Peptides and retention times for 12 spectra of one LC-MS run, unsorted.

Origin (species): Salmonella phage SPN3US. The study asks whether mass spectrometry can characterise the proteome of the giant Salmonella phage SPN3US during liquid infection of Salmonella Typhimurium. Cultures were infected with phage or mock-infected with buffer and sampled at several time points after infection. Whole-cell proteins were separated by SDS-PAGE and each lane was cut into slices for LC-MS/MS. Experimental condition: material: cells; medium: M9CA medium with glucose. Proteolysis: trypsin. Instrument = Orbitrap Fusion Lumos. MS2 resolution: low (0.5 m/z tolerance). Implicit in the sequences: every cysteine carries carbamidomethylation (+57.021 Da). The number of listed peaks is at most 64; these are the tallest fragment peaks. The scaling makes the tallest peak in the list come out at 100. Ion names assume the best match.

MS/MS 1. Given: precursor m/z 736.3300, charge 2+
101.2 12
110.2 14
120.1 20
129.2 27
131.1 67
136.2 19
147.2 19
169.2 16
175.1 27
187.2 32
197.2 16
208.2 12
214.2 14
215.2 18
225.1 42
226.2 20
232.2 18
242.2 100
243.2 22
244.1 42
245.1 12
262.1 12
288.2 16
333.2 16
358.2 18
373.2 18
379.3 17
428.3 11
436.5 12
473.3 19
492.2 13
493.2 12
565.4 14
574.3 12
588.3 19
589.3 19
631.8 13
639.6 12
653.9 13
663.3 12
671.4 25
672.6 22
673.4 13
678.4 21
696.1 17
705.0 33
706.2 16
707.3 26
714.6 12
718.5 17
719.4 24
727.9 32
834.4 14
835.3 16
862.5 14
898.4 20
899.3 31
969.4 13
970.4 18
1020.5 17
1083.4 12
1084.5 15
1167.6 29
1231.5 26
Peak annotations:
  147.2 y1
  244.1 y2
  358.2 y3
  473.3 y4
  588.3 y5
  898.4 y7
  969.4 y8
  1083.4 y9
  242.2 b2
  574.3 b5
  129.2 y1-H2O
  225.1 b2-NH3
  719.4 b6-H2O
  214.2 a2
  120.1 imm(F)
  136.2 imm(Y)
Peptide call: LQFNAYM[+15.9949]DDNPK (high)
Elution time: 52.2 minutes

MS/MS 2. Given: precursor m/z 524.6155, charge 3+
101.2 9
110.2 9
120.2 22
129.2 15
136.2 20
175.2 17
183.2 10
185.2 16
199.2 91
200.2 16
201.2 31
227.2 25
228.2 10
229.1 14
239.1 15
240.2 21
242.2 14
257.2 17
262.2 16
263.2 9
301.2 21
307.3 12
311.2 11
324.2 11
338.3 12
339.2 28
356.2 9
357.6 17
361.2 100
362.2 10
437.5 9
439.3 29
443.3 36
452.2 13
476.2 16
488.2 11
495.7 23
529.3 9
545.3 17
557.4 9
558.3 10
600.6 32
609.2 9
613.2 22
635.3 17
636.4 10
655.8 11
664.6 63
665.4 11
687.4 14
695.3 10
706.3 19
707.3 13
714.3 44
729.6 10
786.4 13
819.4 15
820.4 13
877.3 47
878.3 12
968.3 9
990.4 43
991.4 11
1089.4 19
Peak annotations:
  175.2 y1
  361.2 y2
  476.2 y3
  613.2 y4
  307.3 y4++
  714.3 y5
  357.6 y5++
  877.3 y6
  439.3 y6++
  990.4 y7
  495.7 y7++
  1089.4 y8
  545.3 y8++
  609.2 y9++
  227.2 b2
  695.3 b6
  199.2 a2
  110.2 imm(H)
  136.2 imm(Y)
  362.2 y2 isotope
  878.3 y6 isotope
  991.4 y7 isotope
Peptide call: LLQQVLYTHDWR (high)
Elution time: 66.4 minutes

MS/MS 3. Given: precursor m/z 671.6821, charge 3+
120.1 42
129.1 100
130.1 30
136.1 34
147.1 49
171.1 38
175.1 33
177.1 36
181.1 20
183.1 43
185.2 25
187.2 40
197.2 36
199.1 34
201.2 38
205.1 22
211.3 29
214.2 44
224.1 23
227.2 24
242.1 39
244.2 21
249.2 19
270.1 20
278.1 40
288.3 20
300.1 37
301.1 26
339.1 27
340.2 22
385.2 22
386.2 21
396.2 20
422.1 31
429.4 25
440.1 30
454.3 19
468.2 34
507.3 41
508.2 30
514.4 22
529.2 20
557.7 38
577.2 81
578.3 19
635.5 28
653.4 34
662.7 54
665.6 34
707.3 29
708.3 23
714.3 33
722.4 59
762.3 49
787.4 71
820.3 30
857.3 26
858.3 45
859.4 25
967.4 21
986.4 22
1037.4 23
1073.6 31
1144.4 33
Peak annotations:
  147.1 y1
  278.1 y2
  197.2 y3++
  577.2 y5
  787.4 y7
  722.4 y13++
  242.1 b2
  662.7 b12++
  224.1 b2-H2O
  339.1 b3-NH3
  440.1 b4-NH3
  214.2 a2
  665.6 parent-H2O+++
  578.3 y5 isotope
Peptide call: QLNTLGQDDIKPIPSDMK (high)
Elution time: 58.1 minutes

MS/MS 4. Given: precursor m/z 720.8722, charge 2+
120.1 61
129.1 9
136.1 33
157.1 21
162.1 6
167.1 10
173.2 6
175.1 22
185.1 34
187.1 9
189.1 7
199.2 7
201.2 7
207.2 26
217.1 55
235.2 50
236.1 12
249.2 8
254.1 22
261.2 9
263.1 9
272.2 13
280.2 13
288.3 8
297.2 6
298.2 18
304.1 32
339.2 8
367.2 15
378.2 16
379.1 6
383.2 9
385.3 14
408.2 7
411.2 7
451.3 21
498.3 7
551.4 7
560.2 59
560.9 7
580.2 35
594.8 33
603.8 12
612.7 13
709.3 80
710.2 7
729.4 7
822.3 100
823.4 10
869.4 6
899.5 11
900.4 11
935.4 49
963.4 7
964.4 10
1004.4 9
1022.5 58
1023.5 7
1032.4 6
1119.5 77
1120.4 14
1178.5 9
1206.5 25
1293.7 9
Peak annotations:
  175.1 y1
  288.3 y2
  451.3 y3
  580.2 y4
  709.3 y5
  822.3 y6
  935.4 y7
  1022.5 y8
  1119.5 y9
  560.2 y9++
  1206.5 y10
  603.8 y10++
  1293.7 y11
  235.2 b2
  157.1 y1-H2O
  1004.4 y8-H2O
  551.4 y9-H2O++
  217.1 b2-H2O
  304.1 b3-H2O
  207.2 a2
  136.1 imm(Y)
  710.2 y5 isotope
  823.4 y6 isotope
  1023.5 y8 isotope
  1120.4 y9 isotope
Peptide call: FSSPSLLEEYLR (high)
Elution time: 80.9 minutes

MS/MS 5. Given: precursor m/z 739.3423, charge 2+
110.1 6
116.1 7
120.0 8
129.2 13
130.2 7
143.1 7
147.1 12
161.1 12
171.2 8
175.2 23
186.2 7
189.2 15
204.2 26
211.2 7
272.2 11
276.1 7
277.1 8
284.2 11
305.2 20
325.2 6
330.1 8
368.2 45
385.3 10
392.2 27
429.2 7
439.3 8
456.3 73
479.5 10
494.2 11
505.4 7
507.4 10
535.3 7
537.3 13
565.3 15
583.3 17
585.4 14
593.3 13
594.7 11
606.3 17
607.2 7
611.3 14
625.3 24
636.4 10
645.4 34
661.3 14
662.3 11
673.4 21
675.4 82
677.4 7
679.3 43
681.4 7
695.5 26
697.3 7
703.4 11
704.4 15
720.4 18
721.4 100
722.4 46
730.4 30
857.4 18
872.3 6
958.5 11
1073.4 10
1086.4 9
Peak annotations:
  147.1 y1
  204.2 y2
  305.2 y3
  392.2 y4
  505.4 y5
  606.3 y6
  720.4 y7
  857.4 y8
  429.2 y8++
  958.5 y9
  1073.4 y10
  537.3 y10++
  594.7 y11++
  645.4 y12++
  189.2 b2
  872.3 b8
  1086.4 b10
  129.2 y1-H2O
  186.2 y2-H2O
  703.4 y7-NH3
  171.2 b2-H2O
  272.2 b3-H2O
  161.1 a2
  593.3 a6
  730.4 parent-H2O++
  110.1 imm(H)
  607.2 y6 isotope
Peptide call: STTDDTHNTLSTGK (high)
Elution time: 33.1 minutes

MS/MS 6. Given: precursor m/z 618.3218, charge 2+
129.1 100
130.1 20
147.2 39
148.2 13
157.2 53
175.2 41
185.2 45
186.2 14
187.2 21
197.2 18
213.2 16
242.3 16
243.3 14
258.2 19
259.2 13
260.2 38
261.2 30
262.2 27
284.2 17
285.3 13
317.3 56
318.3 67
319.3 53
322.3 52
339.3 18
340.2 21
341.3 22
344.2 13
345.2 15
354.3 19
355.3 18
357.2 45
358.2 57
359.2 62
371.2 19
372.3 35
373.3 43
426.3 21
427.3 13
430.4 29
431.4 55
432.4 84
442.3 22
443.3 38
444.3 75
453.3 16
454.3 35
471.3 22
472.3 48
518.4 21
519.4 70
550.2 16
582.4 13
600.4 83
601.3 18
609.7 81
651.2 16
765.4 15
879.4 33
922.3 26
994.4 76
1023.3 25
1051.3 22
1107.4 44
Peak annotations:
  175.2 y1
  322.3 y2
  550.2 y4
  651.2 y5
  765.4 y6
  879.4 y7
  994.4 y8
  1107.4 y9
  242.3 b2
  357.2 b3
  471.3 b4
  157.2 y1-H2O
  339.3 b3-H2O
  340.2 b3-NH3
  453.3 b4-H2O
  609.7 parent-H2O++
Peptide call: KLDNNTVEFR (high)
Elution time: 40.4 minutes

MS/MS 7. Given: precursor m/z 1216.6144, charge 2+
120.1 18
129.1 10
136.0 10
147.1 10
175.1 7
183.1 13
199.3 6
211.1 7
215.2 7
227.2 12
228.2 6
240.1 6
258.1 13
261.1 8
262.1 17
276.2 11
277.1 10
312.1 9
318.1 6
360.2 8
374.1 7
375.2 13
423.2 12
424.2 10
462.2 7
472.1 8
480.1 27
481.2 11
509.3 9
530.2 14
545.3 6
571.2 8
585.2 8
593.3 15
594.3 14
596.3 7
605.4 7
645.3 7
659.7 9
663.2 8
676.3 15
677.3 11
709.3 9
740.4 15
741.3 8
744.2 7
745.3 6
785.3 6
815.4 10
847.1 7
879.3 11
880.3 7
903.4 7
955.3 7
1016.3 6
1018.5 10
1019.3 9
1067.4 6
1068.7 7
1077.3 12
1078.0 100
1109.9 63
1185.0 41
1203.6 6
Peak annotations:
  147.1 y1
  276.2 y2
  423.2 y3
  480.1 y4
  593.3 y5
  740.4 y6
  1109.9 y18++
  215.2 b2
  312.1 b3
  129.1 y1-H2O
  258.1 y2-H2O
  462.2 y4-H2O
  571.2 b5-NH3
  120.1 imm(F)
  136.0 imm(Y)
  481.2 y4 isotope
  741.3 y6 isotope
Peptide call: VDPYLRPLYDALFEM[+15.9949]LGFEK (high)
Elution time: 114.5 minutes

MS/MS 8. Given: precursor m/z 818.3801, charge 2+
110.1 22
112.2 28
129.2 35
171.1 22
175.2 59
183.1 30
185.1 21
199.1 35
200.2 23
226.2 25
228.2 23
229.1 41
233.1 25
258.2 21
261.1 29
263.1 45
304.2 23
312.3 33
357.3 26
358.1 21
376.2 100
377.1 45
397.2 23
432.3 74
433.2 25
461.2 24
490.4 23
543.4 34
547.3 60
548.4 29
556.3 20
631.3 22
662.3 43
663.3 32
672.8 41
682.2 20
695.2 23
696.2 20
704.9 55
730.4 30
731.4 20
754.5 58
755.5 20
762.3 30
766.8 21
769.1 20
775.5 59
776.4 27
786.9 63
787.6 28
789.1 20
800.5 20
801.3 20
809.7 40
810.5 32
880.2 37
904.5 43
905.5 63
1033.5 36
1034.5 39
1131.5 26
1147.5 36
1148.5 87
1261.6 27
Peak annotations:
  175.2 y1
  304.2 y2
  432.3 y3
  547.3 y4
  662.3 y5
  775.5 y6
  904.5 y7
  1033.5 y8
  1147.5 y9
  229.1 b2
  376.2 b3
  461.2 a4
  809.7 parent-H2O++
  433.2 y3 isotope
  548.4 y4 isotope
  776.4 y6 isotope
Peptide call: LDM[+15.9949]LNEELDDKER (high)
Elution time: 50.5 minutes

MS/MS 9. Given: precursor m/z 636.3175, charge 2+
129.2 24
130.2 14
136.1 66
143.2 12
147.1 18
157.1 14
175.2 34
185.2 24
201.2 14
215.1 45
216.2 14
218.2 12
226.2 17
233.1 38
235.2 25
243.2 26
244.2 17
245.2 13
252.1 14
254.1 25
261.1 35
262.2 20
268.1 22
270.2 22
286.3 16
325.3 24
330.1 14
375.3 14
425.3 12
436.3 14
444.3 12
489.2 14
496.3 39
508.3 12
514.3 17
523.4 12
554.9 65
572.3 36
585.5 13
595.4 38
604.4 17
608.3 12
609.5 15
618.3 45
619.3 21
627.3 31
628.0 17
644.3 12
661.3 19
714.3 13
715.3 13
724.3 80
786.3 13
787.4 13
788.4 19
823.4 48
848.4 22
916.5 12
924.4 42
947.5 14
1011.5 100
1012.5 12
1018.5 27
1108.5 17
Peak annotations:
  175.2 y1
  262.2 y2
  425.3 y3
  496.3 y4
  595.4 y5
  724.3 y6
  823.4 y7
  924.4 y8
  1011.5 y9
  1108.5 y10
  554.9 y10++
  261.1 b2
  157.1 y1-H2O
  243.2 b2-H2O
  330.1 b3-H2O
  233.1 a2
  627.3 parent-H2O++
  1012.5 y9 isotope
Peptide call: YPSTVEVAYSR (high)
Elution time: 50.9 minutes

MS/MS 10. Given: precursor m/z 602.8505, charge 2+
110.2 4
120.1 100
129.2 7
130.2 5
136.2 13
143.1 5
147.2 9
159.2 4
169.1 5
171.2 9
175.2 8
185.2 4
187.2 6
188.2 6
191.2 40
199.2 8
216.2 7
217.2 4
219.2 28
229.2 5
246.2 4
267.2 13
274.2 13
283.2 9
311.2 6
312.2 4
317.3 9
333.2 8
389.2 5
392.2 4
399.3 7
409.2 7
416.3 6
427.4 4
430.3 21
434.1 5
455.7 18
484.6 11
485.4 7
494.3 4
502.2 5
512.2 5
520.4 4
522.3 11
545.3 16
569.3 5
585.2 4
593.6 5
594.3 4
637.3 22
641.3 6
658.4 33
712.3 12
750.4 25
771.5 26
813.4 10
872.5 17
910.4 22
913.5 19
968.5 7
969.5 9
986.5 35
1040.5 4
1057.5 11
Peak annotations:
  147.2 y1
  317.3 y3
  430.3 y4
  545.3 y5
  658.4 y6
  771.5 y7
  872.5 y8
  986.5 y9
  1057.5 y10
  219.2 b2
  333.2 b3
  434.1 b4
  641.3 y6-NH3
  968.5 y9-H2O
  969.5 y9-NH3
  416.3 b4-H2O
  191.2 a2
Peptide call: FANTLLDLGIK (high)
Elution time: 79.8 minutes

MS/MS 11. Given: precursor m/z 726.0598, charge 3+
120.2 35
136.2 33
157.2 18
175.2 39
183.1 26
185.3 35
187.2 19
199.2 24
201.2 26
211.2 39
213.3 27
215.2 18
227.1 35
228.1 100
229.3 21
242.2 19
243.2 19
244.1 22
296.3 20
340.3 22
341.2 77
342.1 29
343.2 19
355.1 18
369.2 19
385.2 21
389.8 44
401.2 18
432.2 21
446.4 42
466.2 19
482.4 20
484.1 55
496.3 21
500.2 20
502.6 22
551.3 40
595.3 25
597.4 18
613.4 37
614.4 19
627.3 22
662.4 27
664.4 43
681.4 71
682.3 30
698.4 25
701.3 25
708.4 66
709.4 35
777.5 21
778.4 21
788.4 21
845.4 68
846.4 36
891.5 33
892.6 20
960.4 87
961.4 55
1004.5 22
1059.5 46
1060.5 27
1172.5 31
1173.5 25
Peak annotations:
  175.2 y1
  614.4 y4
  701.3 y5
  788.4 y6
  845.4 y7
  960.4 y8
  1059.5 y9
  1172.5 y10
  228.1 b2
  341.2 b3
  681.4 b6
  778.4 b7
  891.5 b8
  1004.5 b9
  157.2 y1-H2O
  597.4 y4-NH3
  136.2 imm(Y)
  682.3 b6 isotope
  846.4 y7 isotope
  892.6 b8 isotope
  961.4 y8 isotope
  1060.5 y9 isotope
  1173.5 y10 isotope
Peptide call: VQIPENPLILVDGSSYLYR (high)
Elution time: 100.2 minutes

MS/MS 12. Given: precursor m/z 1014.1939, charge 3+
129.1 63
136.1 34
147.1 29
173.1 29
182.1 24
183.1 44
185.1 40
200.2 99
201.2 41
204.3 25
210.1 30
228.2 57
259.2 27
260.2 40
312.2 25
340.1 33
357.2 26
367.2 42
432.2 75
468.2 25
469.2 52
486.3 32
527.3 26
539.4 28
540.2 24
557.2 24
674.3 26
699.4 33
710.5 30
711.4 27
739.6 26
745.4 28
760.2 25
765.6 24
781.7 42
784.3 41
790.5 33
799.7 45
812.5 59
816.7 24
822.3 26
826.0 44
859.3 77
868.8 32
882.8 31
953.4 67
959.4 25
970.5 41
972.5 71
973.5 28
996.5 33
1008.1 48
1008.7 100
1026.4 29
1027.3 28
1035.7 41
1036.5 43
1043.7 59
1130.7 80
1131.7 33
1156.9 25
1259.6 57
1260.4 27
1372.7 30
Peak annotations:
  147.1 y1
  260.2 y2
  432.2 y4
  674.3 y6
  745.4 y7
  859.3 y8
  972.5 y9
  1043.7 y10
  1130.7 y11
  1259.6 y12
  1372.7 y13
  1036.5 y20++
  1156.9 y22++
  228.2 b2
  357.2 b3
  486.3 b4
  557.2 b5
  970.5 b9
  799.7 b15++
  129.1 y1-H2O
  210.1 b2-H2O
  468.2 b4-H2O
  539.4 b5-H2O
  200.2 a2
  973.5 y9 isotope
  1131.7 y11 isotope
  1260.4 y12 isotope
Peptide call: QVEEAGDKLPADDKTAIESALNALETALK (high)
Elution time: 112.6 minutes